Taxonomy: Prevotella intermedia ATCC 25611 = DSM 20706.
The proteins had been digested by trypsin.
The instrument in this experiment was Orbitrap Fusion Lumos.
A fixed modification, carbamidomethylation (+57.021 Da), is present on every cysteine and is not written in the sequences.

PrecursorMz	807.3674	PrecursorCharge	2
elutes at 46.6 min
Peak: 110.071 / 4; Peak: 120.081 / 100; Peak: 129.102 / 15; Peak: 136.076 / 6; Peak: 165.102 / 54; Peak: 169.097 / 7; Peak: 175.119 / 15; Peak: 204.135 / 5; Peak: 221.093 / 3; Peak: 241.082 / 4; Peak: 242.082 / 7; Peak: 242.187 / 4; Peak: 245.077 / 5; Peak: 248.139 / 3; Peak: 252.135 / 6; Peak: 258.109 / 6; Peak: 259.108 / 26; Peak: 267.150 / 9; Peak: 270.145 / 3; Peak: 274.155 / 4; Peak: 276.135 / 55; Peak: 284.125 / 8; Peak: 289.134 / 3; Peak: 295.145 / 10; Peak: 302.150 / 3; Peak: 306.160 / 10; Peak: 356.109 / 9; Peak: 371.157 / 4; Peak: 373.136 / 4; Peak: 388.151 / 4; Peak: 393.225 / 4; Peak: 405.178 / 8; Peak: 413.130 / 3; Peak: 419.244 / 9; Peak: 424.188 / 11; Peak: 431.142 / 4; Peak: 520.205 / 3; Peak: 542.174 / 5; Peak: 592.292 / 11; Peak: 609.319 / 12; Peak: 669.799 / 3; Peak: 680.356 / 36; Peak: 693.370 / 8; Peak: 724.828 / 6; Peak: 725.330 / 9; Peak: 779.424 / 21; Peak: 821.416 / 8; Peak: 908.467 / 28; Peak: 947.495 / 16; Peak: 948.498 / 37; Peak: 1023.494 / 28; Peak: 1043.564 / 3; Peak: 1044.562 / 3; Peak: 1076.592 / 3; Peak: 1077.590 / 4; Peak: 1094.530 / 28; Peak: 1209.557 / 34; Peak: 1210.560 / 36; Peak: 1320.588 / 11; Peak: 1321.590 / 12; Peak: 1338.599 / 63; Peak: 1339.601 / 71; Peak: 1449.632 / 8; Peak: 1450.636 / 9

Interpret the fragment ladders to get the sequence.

Precursor m/z = 807.3674, charge = 2+, neutral mass = 1612.720 Da.

y ladder from the C-terminus, baseline water + proton = 19.018:
y1 175.119: +156.101 = R
y2 306.160: +131.041 = M
y3 419.244: +113.084 = L/I
y4 609.319: +190.075 = W(+3.99)
y5 680.356: +71.037 = A
y6 779.424: +99.068 = V
y7 908.467: +129.043 = E
y8 1023.494: +115.027 = D
y9 1094.530: +71.036 = A
y10 1209.557: +115.027 = D
y11 1338.599: +129.042 = E
Whole peptide (MH+) minus the last y ion: 275.13 = a gap, perhaps F + Q, or K + M(+15.99)

b ions read from the N-terminal end; the starting point is a proton (1.007):
b2 276.135: +275.128 = a gap, perhaps F + Q, or K + M(+15.99)
b3 405.178: +129.043 = E
b4 520.205: +115.027 = D

Reading, N- to C-terminus: [275.128 Da]EDADEVAW(kyn)LMR (unresolved stretches are given as masses). I and L are not distinguished.

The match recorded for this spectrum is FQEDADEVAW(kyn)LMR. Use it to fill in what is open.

275.128 Da is FQ, whose residues add up to 275.127.
Whole peptide: calculated 1612.719 Da, measured 1612.720.

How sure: 0.90
Fragment assignments: {"175.119": "y1", "306.160": "y2", "419.244": "y3", "609.319": "y4", "680.356": "y5", "779.424": "y6", "908.467": "y7", "1023.494": "y8", "1094.530": "y9", "1209.557": "y10", "1338.599": "y11", "669.799": "y11++", "276.135": "b2", "405.178": "b3", "520.205": "b4", "289.134": "y2-NH3", "592.292": "y4-NH3", "1320.588": "y11-H2O", "1449.632": "y12-NH3", "724.828": "y12-H2O++", "259.108": "b2-NH3", "388.151": "b3-NH3", "248.139": "a2", "245.077": "int ED", "258.109": "int QE", "373.136": "int QED", "431.142": "int EDAD", "120.081": "F immonium", "725.330": "y12-H2O++ 13C", "1210.560": "y10 13C", "1321.590": "y11-H2O 13C", "1339.601": "y11 13C", "1450.636": "y12-NH3 13C"}